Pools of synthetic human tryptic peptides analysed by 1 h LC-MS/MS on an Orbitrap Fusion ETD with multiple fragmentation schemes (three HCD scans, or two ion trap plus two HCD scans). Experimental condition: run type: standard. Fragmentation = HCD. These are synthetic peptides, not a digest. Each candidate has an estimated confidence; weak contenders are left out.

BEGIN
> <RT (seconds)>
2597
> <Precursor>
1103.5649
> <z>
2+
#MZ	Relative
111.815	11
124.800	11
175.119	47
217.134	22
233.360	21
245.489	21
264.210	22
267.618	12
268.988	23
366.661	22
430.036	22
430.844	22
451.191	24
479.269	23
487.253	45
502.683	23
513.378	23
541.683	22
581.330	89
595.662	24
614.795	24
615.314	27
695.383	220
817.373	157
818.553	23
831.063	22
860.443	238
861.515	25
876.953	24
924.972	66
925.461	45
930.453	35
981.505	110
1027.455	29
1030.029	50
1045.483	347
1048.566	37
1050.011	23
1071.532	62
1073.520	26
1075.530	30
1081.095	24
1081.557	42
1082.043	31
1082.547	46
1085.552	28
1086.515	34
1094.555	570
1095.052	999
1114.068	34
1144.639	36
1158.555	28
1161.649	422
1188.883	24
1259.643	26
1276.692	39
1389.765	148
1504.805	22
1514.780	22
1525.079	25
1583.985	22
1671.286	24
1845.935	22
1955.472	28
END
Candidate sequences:
1) FPLEGASDLDIGANAQLRYR, probability 99%
Mods: none | Precursor mass error: -1.2 ppm | Matched intensity: 78% | Backbone bonds with an ion: 11 of 19 | Observed mass: 2205.115 Da | Residues whose order the peaks leave open: G5-A6, G12-Y19
Explained peaks: {"prec-NH3++": 1095.05, "prec-H2O++": 1094.56, "y10": 1161.65, "b10": 1045.48, "y16++": 860.44, "y12++": 695.38, "b8": 817.37, "y12": 1389.77, "y18++": 981.51, "y10++": 581.33, "y17++": 924.97, "y19++": 1030.03, "y1": 175.12, "b4": 487.25, "y11": 1276.69, "y9": 1048.57, "y10-NH3": 1144.64, "b9": 930.45, "b11": 1158.56, "b6": 615.31, "y11-NH3": 1259.64, "a2": 217.13, "y13": 1504.81}